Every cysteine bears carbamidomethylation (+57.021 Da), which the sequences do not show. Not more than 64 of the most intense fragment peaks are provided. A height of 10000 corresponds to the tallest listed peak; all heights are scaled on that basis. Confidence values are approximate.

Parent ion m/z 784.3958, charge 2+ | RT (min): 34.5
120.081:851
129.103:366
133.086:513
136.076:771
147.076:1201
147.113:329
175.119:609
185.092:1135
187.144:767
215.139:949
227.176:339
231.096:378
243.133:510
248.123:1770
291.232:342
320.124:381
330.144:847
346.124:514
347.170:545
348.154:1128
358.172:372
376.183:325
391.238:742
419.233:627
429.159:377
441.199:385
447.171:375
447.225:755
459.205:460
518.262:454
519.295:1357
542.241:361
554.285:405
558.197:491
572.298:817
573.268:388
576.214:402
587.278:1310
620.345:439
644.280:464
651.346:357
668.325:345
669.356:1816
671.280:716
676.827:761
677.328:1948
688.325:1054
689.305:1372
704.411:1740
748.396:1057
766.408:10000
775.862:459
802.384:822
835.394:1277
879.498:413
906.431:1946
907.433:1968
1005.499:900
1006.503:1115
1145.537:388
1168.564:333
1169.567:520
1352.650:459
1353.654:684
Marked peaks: [(147.076, "y1+"), (248.123, "y2+"), (376.183, "y3+"), (572.298, "y5+"), (669.356, "y6+"), (766.408, "y7+"), (879.498, "y8+"), (231.096, "b2+"), (447.171, "b4+"), (576.214, "b5+"), (689.305, "b6+"), (802.384, "b7+"), (358.172, "y3-H2O+"), (554.285, "y5-H2O+"), (651.346, "y6-H2O+"), (748.396, "y7-H2O+"), (429.159, "b4-H2O+"), (558.197, "b5-H2O+"), (671.280, "b6-H2O+"), (215.139, "internal-EL-CO"), (227.176, "internal-LL"), (243.133, "internal-EL"), (346.124, "internal-SEE"), (459.205, "internal-SEEL"), (519.295, "internal-PPPVQ")]
Call: ETSEELLPPPVQTQ
Est. probability: 0.99
Elemental formula: C68H110N16O26
Calculated mass: 1566.7777 Da
Bonds covered: 10 of 13
Protein's organism: Homo sapiens
Observed mass: 1566.777 Da
Order taken from the database: E1-T2, S3-E4, P10-V11

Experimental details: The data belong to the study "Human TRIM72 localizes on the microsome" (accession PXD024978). This sample is of Homo sapiens origin. The study asks which vesicles human TRIM72 binds when it is overexpressed in cells. Strep-tagged human TRIM72 was expressed in HEK293T cells and affinity purified, and the microvesicle-containing size exclusion fraction was profiled by proteomics, followed by gene ontology analysis. There is one run and no group comparison. Streptactin affinity purification of 2xStrep-TRIM72 from HEK293T, Superose 6 SEC; microvesicle fraction lysed in SDS, FASP trypsin digest; nano-LC C18 Q Exactive top10 DDA; SEQUEST search of human UniProt. Experimental condition: strain: HEK293T; material: TRIM72-bound microvesicle fraction (size exclusion chromatography); genotype: overexpression of 2xStrep-tagged human TRIM72; time: 48 h after transfection; extract: streptactin affinity purification and size exclusion fraction, FASP digest. The digesting enzyme was trypsin. Which instrument and fragmentation? Q Exactive and HCD.